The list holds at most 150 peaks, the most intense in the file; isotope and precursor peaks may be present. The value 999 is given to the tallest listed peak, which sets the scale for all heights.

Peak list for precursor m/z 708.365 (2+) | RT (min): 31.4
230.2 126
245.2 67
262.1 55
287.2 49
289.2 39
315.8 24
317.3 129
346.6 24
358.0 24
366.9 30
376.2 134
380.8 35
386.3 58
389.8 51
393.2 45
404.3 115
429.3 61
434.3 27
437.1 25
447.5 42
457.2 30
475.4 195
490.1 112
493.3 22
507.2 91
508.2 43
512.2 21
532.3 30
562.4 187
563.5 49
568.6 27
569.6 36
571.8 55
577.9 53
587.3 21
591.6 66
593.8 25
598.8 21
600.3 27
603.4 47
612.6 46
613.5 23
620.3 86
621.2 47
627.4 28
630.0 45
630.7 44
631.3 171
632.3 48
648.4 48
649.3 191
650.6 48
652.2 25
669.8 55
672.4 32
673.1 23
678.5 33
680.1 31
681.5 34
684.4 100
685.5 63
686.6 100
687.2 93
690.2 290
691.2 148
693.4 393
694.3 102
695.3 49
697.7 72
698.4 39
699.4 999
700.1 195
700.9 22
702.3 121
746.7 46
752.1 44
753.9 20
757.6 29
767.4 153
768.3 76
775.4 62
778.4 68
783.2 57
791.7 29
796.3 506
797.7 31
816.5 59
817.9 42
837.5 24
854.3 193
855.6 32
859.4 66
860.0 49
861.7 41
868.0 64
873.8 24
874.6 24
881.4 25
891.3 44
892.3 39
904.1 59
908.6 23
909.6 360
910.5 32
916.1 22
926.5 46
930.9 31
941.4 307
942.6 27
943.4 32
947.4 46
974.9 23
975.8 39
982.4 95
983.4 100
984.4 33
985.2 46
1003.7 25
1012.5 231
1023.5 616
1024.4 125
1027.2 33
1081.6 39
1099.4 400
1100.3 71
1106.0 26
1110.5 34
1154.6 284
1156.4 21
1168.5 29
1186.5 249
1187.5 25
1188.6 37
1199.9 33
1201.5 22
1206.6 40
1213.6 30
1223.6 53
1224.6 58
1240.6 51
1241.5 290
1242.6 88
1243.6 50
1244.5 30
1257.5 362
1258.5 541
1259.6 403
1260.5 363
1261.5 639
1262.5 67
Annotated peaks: 262.1 is y2; 289.2 is a1; 317.3 is b1; 376.2 is a2; 386.3 is b2-H2O; 393.2 is y3; 404.3 is b2; 457.2 is b3-H2O; 475.4 is b3; 490.1 is y4-NH3; 507.2 is y4; 562.4 is b4; 563.5 is b4 isotope; 620.3 is y5; 631.3 is b5-H2O; 632.3 is b5-H2O isotope; 649.3 is b5; 699.4 is precursor-H2O 2+; 767.4 is y6; 768.3 is y6 isotope; 778.4 is b6-H2O; 796.3 is b6; 854.3 is y7; 909.6 is b7; 910.5 is b7 isotope; 941.4 is y8; 942.6 is y8 isotope; 1012.5 is y9; 1023.5 is b8; 1024.4 is b8 isotope; 1099.4 is y10; 1100.3 is y10 isotope; 1154.6 is b9; 1223.6 is b10-H2O; 1241.5 is b10; 1242.6 is b10 isotope
Possible sequences:
1) (+229.16)-SSASSFLNMSR | 0.99
PTMs: a TMT 6/10/11-plex tag on the N-terminus | Monoisotopic mass: 1414.7078 Da | Matched intensity: 45%

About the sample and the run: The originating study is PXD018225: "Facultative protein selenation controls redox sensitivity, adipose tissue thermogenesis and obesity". This one is from Mus musculus. The digestion used trypsin. The spectra come from LTQ Orbitrap Velos, and fragmentation was by CID. Fragment m/z values are accurate only to about 0.5.